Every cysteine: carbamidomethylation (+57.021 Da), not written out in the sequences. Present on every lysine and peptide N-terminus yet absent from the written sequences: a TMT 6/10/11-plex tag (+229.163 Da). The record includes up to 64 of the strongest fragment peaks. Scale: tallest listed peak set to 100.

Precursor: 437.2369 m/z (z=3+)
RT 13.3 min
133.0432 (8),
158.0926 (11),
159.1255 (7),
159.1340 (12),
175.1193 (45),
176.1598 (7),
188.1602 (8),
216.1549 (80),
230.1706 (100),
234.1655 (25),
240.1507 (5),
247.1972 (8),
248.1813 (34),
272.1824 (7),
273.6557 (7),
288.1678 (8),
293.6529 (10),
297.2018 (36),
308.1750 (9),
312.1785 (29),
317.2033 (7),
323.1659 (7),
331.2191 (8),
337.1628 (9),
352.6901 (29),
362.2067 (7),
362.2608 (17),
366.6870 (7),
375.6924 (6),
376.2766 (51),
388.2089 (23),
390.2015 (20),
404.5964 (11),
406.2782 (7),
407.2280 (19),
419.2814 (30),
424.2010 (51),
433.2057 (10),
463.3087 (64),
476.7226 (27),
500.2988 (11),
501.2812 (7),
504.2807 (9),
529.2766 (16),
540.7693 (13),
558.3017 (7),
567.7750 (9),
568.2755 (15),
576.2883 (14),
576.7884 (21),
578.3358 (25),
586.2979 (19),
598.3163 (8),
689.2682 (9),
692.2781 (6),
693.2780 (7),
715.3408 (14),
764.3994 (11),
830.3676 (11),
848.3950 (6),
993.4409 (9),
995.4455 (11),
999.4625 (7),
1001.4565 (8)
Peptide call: CRGEDSK
How sure: firm, 99%
Calculated monoisotopic mass: 1308.6862 Da | Mass error: +2.1 ppm | Cleavages seen: 5 of 6 | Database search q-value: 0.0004 | Source protein: Phospholipid phosphatase 3 (Plpp3, Q99JY8) | Precursor neutral mass: 1308.689 Da
Ions assigned:
133.0432 (8) imm(C(cam)),
158.0926 (11) unknown,
159.1255 (7) unknown,
159.1340 (12) unknown,
175.1193 (45) unknown,
176.1598 (7) unknown,
188.1602 (8) unknown,
216.1549 (80) unknown,
230.1706 (100) whole tag,
234.1655 (25) unknown,
240.1507 (5) unknown,
247.1972 (8) unknown,
248.1813 (34) unknown,
272.1824 (7) unknown,
273.6557 (7) b2++,
288.1678 (8) unknown,
293.6529 (10) b3-NH3++,
297.2018 (36) unknown,
308.1750 (9) unknown,
312.1785 (29) unknown,
317.2033 (7) unknown,
323.1659 (7) unknown,
331.2191 (8) unknown,
337.1628 (9) unknown,
352.6901 (29) unknown,
362.2067 (7) a1,
362.2608 (17) unknown,
366.6870 (7) b4++,
375.6924 (6) unknown,
376.2766 (51) y1,
388.2089 (23) unknown,
390.2015 (20) b1,
404.5964 (11) unknown,
406.2782 (7) unknown,
407.2280 (19) unknown,
419.2814 (30) unknown,
424.2010 (51) b5++,
433.2057 (10) unknown,
463.3087 (64) y2,
476.7226 (27) unknown,
500.2988 (11) unknown,
501.2812 (7) unknown,
504.2807 (9) unknown,
529.2766 (16) b2-NH3,
540.7693 (13) unknown,
558.3017 (7) unknown,
567.7750 (9) unknown,
568.2755 (15) unknown,
576.2883 (14) unknown,
576.7884 (21) unknown,
578.3358 (25) y3,
586.2979 (19) b3-NH3,
598.3163 (8) unknown,
689.2682 (9) unknown,
692.2781 (6) unknown,
693.2780 (7) unknown,
715.3408 (14) b4-NH3,
764.3994 (11) y5,
830.3676 (11) b5-NH3,
848.3950 (6) unknown,
993.4409 (9) unknown,
995.4455 (11) unknown,
999.4625 (7) unknown,
1001.4565 (8) unknown

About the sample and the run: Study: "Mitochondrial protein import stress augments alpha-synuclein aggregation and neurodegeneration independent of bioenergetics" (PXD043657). Sampled organism(s): Mus musculus. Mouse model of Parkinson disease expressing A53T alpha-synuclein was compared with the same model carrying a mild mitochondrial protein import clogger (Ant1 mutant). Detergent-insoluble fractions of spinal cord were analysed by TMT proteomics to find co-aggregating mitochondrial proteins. Experimental condition: material: spinal cord, Triton X-100 insoluble fraction; extract: 0.5% Triton X-100 insoluble fraction. Digestion of the proteins employed trypsin. Data were collected on Orbitrap Fusion Lumos.